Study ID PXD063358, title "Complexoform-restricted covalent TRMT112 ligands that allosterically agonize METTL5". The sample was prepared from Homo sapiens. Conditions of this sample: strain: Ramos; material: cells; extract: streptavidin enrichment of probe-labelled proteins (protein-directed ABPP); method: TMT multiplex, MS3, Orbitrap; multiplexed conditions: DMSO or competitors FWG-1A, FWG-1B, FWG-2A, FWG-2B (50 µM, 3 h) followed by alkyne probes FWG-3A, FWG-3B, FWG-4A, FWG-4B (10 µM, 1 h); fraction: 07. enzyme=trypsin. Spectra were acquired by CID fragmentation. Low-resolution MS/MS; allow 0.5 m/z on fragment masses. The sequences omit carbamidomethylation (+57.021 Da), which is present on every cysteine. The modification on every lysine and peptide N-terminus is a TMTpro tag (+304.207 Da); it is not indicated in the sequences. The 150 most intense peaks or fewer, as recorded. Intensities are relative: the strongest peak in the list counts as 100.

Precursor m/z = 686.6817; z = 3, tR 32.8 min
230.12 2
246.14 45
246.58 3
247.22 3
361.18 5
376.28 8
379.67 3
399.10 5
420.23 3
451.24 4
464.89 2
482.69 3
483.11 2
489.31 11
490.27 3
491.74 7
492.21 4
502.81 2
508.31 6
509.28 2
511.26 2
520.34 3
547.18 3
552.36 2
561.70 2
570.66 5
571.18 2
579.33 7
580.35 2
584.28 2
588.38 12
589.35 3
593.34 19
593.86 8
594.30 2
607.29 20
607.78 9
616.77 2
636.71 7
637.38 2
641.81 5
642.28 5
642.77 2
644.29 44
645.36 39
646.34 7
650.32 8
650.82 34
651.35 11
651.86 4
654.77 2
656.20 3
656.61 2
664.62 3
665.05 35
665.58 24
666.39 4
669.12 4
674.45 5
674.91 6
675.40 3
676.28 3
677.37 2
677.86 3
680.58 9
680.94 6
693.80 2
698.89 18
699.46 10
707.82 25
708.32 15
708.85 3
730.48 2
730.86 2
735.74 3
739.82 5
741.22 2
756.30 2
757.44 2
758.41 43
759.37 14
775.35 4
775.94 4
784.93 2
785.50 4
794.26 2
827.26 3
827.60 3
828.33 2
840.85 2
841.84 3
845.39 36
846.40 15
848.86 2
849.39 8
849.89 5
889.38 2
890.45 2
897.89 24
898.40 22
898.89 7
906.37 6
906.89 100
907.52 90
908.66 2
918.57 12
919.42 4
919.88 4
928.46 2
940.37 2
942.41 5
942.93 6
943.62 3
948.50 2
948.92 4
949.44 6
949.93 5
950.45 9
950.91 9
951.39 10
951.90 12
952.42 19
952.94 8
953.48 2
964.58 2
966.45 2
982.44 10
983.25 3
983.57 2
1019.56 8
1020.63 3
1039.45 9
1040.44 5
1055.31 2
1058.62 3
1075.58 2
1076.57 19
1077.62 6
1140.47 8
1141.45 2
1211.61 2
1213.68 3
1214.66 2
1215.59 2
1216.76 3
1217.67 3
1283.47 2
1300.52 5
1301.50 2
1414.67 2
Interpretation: ALVGICTGHSNPGEDAR
Est. probability: 99%
Mods: only the fixed ones; Molecular formula: C79[13C]7H141N25[15N]2O29S; Precursor error: -2.5 ppm; Bond coverage: 14 of 16; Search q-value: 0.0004; Species: Homo sapiens; Measured neutral mass: 2057.023 Da
Fragment assignments:
- 246.14: y(2)
- 361.18: y(3)
- 547.18: y(5)
- 644.29: y(6)
- 845.39: y(8)
- 982.44: y(9)
- 491.74: y(9)++
- 1039.45: y(10)
- 1140.47: y(11)
- 1300.52: y(12)
- 841.84: y(16)++
- 376.28: b(1)
- 489.31: b(2)
- 588.38: b(3)
- 918.57: b(6)
- 1019.56: b(7)
- 1076.57: b(8)
- 1213.68: b(9)
- 607.29: b(9)++
- 708.32: b(11)++
- 784.93: b(13)++
- 849.39: b(14)++
- 906.89: b(15)++
- 942.41: b(16)++
- 1058.62: b(8)-H2O
- 897.89: b(15)-H2O++
- 650.82: y(12)++ or b(10)++
- 758.41: y(7) or b(5)
- 589.35: b(3) isotope
- 846.40: y(8) isotope
- 919.42: b(6) isotope
- 983.25: y(9) isotope
- 1020.63: b(7) isotope
- 1040.44: y(10) isotope
- 1077.62: b(8) isotope
- 1141.45: y(11) isotope
- 1214.66: b(9) isotope
- 1301.50: y(12) isotope